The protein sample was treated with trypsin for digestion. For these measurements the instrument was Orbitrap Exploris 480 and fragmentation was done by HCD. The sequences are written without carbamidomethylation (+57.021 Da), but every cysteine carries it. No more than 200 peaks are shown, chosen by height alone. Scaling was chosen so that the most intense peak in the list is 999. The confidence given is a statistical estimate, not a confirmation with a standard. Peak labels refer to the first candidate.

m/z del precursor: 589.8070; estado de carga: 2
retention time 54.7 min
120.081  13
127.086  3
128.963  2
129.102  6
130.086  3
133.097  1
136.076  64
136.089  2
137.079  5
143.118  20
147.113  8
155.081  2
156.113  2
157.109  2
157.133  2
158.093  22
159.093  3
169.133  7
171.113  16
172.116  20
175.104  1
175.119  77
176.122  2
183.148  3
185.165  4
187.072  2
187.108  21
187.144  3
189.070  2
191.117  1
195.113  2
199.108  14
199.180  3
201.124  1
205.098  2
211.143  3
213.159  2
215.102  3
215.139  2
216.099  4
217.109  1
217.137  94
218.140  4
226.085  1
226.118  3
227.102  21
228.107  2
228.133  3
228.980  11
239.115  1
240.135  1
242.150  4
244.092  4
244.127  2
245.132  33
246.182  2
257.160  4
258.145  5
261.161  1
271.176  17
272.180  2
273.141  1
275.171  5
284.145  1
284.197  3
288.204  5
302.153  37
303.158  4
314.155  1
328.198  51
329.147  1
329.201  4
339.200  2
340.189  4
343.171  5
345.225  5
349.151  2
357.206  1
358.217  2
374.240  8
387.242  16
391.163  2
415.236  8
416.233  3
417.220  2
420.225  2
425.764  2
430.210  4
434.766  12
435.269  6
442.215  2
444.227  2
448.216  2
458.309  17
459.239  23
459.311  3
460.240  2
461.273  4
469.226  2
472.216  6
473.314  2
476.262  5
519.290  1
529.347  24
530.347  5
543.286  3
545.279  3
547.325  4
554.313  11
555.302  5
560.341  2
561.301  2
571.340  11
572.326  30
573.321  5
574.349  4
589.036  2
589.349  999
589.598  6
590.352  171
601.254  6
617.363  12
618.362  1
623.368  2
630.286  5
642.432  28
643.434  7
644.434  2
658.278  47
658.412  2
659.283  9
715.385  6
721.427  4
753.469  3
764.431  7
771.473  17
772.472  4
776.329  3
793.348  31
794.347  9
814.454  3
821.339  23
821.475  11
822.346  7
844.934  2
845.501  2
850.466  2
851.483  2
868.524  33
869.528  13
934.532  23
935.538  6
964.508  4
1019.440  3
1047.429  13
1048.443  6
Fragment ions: Imm-F (120.081), y1-H2O+ (129.102), y1-NH3+ (130.086), y1+ (147.113), a2+ (187.108), b2+ (215.102), y2+ (246.182), b3+ (329.147), y3-NH3+ (357.206), y3+ (374.240), y7-NH3++ (417.220), y4+ (461.273), y5+ (574.349), y6+ (721.427), y7+ (850.466), y8+ (964.508)
Suggested sequence: DVNEFLSQVK, very likely, 90%
Mods: none
Chemical formula: C52H83N13O18
Matched intensity: 3%
Bond coverage: 8 of 9
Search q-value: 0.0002
Observed mass: 1177.599 Da
Stretches of unproven order: D1-V2